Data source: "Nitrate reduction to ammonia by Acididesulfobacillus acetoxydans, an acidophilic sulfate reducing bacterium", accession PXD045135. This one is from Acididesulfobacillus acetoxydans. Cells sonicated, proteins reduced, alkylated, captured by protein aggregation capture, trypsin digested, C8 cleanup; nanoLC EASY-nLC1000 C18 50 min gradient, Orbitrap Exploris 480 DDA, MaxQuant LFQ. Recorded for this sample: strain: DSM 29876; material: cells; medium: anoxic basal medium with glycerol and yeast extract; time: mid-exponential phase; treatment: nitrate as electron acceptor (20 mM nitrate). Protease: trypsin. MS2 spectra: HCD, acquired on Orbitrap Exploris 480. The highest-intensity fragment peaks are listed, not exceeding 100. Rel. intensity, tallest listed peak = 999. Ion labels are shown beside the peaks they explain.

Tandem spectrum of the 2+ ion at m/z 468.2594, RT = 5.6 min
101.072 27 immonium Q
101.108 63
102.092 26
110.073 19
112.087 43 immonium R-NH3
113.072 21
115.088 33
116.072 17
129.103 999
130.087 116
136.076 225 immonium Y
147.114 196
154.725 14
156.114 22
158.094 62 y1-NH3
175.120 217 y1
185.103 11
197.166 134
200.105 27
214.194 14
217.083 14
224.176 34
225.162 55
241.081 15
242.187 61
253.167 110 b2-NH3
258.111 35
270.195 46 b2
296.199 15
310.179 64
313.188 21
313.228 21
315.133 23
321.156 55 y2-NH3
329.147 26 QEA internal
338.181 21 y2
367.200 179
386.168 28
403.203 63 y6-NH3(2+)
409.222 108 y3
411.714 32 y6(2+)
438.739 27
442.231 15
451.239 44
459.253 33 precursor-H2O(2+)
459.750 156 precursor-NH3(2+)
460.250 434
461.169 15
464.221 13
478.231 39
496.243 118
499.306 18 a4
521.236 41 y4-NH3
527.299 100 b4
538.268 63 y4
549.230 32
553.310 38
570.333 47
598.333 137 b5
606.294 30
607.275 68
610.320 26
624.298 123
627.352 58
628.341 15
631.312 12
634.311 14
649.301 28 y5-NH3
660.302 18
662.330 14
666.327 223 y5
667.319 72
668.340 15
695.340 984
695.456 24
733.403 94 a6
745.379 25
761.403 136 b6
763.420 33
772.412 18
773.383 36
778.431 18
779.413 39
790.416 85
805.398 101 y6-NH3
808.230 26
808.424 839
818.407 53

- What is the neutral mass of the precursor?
  That works out to 934.504 Da: (m/z − 1.00728) × 2.

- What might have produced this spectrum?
  LRQEAYR, probability 0.99

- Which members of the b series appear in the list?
  b2, b4, b5 and b6.

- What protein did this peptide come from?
  Control of competence regulator ComK, YlbF/YmcA (DEACI_0469, A0A8S0X373), residues 50 to 56.

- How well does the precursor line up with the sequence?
  Theoretical m/z 468.2565; mass error +6.2 ppm.